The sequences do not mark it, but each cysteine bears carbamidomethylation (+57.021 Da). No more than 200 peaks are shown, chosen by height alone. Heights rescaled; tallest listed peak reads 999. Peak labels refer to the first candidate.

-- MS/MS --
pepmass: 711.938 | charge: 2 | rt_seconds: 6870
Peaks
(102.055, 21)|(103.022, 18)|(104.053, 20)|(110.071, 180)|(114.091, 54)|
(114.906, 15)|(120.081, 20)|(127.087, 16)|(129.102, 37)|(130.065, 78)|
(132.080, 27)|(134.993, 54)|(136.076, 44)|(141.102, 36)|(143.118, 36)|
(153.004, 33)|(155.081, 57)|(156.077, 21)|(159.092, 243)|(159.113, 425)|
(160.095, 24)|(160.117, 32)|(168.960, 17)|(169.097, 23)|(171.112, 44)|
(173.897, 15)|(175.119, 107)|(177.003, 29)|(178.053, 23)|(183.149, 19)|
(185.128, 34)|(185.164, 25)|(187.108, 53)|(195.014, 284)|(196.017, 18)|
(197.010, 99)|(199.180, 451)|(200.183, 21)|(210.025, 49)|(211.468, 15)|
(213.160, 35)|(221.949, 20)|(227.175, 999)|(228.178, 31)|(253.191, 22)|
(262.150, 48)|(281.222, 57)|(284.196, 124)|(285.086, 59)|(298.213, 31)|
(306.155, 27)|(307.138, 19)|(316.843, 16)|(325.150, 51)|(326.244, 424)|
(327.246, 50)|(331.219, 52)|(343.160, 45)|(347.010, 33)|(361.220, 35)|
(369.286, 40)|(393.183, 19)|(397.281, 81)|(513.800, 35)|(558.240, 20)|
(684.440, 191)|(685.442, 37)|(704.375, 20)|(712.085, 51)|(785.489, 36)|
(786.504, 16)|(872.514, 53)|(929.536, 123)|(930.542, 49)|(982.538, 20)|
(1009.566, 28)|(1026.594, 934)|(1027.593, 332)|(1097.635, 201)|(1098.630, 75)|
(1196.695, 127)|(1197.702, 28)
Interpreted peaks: 175.119 (y1); 262.150 (y2); 361.220 (y3); 684.440 (y6); 785.489 (y7); 872.514 (y8); 929.536 (y9); 1026.594 (y10); 513.800 (y10 2+); 1097.635 (y11); 1196.695 (y12); 227.175 (b2); 326.244 (b3); 397.281 (b4); 1009.566 (y10-NH3); 199.180 (a2); 369.286 (a4); 127.087 (int PG-CO); 141.102 (int AP-CO); 143.118 (int VA-CO); 155.081 (int PG); 159.113 (int VS-CO); 169.097 (int AP); 171.112 (int VA); 185.164 (int LV-CO); 187.108 (int VS); 213.160 (int LV); 284.196 (int LVA); 343.160 (int PGST); 160.117 (int VS-CO isotope); 200.183 (a2 isotope); 228.178 (b2 isotope); 327.246 (b3 isotope); 685.442 (y6 isotope); 930.542 (y9 isotope); 1027.593 (y10 isotope); 1098.630 (y11 isotope); 1197.702 (y12 isotope)
Sequences that fit:
- LLVAPGSTPLLVSR (very strong, 99%)
Modified residues: none; Share of listed intensity explained: 73%; Bond coverage: 10 of 13; Taxon: Leishmania tarentolae; Order not shown by the fragments: P9-L11

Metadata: Species listed for the study: Leishmania tarentolae and Trypanosoma cruzi cruzi. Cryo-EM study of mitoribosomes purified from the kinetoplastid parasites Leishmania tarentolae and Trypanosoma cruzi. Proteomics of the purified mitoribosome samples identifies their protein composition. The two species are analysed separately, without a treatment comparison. Peptides were produced with trypsin as the protease. Acquisition instrument: Q Exactive.